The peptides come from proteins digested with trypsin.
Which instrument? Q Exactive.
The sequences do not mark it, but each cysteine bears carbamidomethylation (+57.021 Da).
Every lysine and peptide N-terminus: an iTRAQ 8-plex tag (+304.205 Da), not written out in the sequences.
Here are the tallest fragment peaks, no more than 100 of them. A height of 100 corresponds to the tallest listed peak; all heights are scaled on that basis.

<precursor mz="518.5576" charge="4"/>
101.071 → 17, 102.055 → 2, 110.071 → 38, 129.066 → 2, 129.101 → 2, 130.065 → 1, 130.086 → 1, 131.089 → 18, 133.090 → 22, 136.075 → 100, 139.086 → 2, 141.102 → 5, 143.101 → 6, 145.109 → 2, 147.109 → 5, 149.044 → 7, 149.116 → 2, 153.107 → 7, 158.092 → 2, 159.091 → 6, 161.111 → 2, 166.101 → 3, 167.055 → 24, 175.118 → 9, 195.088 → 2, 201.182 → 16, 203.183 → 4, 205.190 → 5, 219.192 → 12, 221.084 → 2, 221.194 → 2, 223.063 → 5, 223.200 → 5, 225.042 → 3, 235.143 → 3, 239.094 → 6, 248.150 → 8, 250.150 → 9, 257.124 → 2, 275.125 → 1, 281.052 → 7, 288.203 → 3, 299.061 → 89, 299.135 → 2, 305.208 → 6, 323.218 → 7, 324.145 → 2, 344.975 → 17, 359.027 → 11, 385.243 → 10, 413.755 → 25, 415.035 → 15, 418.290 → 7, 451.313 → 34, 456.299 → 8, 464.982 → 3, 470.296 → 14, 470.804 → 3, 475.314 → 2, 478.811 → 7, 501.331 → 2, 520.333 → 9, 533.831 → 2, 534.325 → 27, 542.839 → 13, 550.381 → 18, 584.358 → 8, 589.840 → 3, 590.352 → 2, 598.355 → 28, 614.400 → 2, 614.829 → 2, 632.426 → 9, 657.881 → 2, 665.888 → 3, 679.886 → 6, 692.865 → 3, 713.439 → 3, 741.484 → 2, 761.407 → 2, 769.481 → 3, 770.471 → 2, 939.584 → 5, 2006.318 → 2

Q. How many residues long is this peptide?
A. 12 residues long.

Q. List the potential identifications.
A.
* LTLHGLQQYYVK (0.99)

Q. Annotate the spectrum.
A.
Q immonium: 101.071
H immonium: 110.071
Y immonium: 136.075
int HG: 195.088
int QQ: 257.124
tag ion: 305.208
b4++: 385.243
b5++: 413.755
b1: 418.290
y1: 451.313
b6++: 470.296
b2-H2O: 501.331
b7++: 534.325
y2: 550.381
b8-NH3++: 589.840
b8++: 598.355
b3: 632.426
b9++: 679.886
y3: 713.439
a4: 741.484
b10++: 761.407
b4: 769.481
b6: 939.584